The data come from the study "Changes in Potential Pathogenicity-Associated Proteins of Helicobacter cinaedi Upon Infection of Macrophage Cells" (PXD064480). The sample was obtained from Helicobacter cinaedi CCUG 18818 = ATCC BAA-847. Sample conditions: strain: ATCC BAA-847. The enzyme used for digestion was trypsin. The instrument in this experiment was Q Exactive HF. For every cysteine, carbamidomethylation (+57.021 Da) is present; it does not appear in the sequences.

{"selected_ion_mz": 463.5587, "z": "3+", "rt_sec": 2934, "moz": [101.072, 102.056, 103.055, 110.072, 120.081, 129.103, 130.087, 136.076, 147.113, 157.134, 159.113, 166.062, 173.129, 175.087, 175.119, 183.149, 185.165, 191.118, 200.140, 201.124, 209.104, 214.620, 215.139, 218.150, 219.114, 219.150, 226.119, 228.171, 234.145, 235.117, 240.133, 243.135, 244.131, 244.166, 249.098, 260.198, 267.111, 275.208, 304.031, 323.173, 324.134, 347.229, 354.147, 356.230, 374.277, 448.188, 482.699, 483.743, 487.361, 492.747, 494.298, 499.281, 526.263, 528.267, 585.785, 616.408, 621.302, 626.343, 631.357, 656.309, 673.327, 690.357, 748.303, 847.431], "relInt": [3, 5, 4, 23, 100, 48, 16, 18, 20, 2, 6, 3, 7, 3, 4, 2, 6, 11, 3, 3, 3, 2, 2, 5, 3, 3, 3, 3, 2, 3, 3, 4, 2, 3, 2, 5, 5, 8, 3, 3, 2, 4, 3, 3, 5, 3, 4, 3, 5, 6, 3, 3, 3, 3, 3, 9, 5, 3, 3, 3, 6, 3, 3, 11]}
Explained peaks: 147.113 is y1 +K | 260.198 is y2 +L | 347.229 is y3 +S | 494.298 is y4 +F | 631.357 is y5 +H | 847.431 is y7 +SE | 492.747 is y8++ +H | 528.267 is y9++ +A | 585.785 is y10++ +D | 621.302 is y11++ +A | 219.114 is b2 +FA | 448.188 is b8++ | 129.103 is y1-H2O | 130.087 is y1-NH3 | 483.743 is y8-H2O++ | 191.118 is a2 | 173.129 is SL-CO internal | 201.124 is SL internal | 209.104 is AH internal | 249.098 is EH-H2O internal | 267.111 is EH internal | 102.056 is imm. E | 110.072 is imm. H | 120.081 is imm. F
Leading candidate: FADAHSEHFSLK (firm, 99%)
Error: +1.6 ppm | Intensity explained: 65% | Bond coverage: 10 of 11 | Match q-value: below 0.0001 | Protein match: Large ribosomal subunit protein uL10 (rplJ, A0AAI8MNP3) | Location: 94-105 | Organism: Helicobacter cinaedi | Stretches of unproven order: S6-E7